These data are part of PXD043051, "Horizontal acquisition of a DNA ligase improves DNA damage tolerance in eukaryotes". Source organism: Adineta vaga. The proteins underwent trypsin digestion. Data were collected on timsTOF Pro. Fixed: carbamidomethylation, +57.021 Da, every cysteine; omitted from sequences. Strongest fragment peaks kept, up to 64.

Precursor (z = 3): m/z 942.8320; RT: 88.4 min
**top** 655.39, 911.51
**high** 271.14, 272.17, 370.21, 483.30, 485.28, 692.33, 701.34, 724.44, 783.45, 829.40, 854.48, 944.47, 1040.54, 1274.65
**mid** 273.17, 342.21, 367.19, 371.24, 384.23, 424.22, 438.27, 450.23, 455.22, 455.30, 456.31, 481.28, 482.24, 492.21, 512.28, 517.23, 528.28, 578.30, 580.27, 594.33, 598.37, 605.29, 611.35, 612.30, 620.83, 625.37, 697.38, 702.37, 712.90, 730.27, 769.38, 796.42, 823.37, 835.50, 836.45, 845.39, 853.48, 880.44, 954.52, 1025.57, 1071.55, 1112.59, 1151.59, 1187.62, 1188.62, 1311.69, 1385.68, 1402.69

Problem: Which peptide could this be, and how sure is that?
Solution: GVNVIQLETASGAAIQSFEGAQGINVPR (prob. 99%)

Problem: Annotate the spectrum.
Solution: 271.14 is b3, 272.17 is y2, 342.21 is a4, 370.21 is b4, 371.24 is y3, 384.23 is int AAIQ, 455.30 is a5, 483.30 is b5, 485.28 is y4, 492.21 is int QSFE, 594.33 is b6-NH3, 598.37 is y5, 611.35 is b6, 655.39 is y6, 724.44 is b7, 783.45 is y7, 836.45 is b8-NH3, 853.48 is b8, 854.48 is y8, 911.51 is y9, 954.52 is b9, 1025.57 is b10, 1040.54 is y10, 1112.59 is b11, 1151.59 is b12-H2O, 1187.62 is y11, 1188.62 is y11 13C, 1274.65 is y12, 1311.69 is b14, 1385.68 is y13-NH3, 1402.69 is y13

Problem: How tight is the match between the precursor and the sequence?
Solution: Expected m/z 942.8297; deviation +2.5 ppm.

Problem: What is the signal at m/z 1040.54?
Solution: The ion at m/z 1040.54 is y10, corresponding to the last 10 residues (EGAQGINVPR), charge 1+.